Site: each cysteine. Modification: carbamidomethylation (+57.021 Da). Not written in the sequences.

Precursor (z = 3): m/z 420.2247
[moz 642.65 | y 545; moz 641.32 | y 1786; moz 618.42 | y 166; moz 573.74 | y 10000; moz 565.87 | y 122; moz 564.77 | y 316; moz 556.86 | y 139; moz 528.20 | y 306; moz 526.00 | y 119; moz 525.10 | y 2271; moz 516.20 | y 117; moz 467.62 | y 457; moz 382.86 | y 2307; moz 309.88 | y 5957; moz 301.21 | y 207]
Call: LPDTVDWREK
Probability correct: 99%
Modified residues: none
Monoisotopic mass: 1257.6354 Da
Precursor mass error: +13.4 ppm
Explained intensity: 92%
Specificity: one end was not made by the enzyme
Labelled peaks:
y4++: 309.88
y7++: 467.62
y8++: 525.10
y9++: 573.74
y9+++: 382.86
b6: 641.32

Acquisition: The material is from Mus musculus. Experimental condition: run type: fraction series; material: bone marrow-derived macrophage conditioned medium; medium: serum-free medium; time: 24 hours culture; extract: SDS-PAGE gel slices, in-gel trypsin digest. The protease here was trypsin. Spectra were acquired on LTQ Orbitrap. The fragment scans are low resolution (about ±0.5 m/z).